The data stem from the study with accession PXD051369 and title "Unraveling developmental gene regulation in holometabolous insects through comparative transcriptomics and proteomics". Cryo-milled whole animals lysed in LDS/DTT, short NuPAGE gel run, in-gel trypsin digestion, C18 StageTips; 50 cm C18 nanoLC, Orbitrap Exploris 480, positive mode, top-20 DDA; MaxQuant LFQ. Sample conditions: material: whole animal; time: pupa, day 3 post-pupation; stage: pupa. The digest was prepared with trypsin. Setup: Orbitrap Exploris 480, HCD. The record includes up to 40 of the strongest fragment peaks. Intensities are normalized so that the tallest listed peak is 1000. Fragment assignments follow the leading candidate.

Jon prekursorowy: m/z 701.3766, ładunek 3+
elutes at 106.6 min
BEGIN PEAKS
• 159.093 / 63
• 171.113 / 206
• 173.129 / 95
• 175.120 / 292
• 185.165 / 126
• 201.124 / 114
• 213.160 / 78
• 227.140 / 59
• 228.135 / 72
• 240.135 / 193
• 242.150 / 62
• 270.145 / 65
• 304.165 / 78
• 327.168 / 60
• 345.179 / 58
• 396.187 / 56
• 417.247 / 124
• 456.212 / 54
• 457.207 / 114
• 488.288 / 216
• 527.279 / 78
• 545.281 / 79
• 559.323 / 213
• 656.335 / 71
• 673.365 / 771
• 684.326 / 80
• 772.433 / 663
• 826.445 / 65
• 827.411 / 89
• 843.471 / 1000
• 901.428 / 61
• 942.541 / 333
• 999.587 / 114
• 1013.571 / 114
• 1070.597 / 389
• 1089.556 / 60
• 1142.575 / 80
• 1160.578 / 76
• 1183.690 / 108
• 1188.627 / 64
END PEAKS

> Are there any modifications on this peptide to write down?
No reportable modification.

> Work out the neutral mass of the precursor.
The m/z less the proton mass (1.00728), all multiplied by 3, is 2101.108 Da.

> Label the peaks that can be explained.
y1+ at 175.120, y2+ at 304.165, y3+ at 417.247, y4+ at 488.288, y5+ at 559.323, y6+ at 673.365, y7+ at 772.433, y8+ at 843.471, y9+ at 942.541, y10+ at 1013.571, y11+ at 1070.597, y12+ at 1183.690, b4+ at 345.179, b12+ at 1089.556, b13+ at 1160.578, y6-NH3+ at 656.335, y8-NH3+ at 826.445, b3-H2O+ at 240.135, b4-H2O+ at 327.168, b6-H2O+ at 527.279, b10-H2O+ at 901.428, b13-H2O+ at 1142.575, internal LG at 171.113, internal SL-CO at 173.129, internal SL at 201.124, internal GAV at 228.135, internal LGA at 242.150

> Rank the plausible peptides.
GSLSSLSASELGAVAVNAAIER
Conf.: high

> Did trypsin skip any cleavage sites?
The peptide contains none.

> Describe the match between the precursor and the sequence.
Since the calculated m/z is 701.3744, the error works out to +3.1 ppm.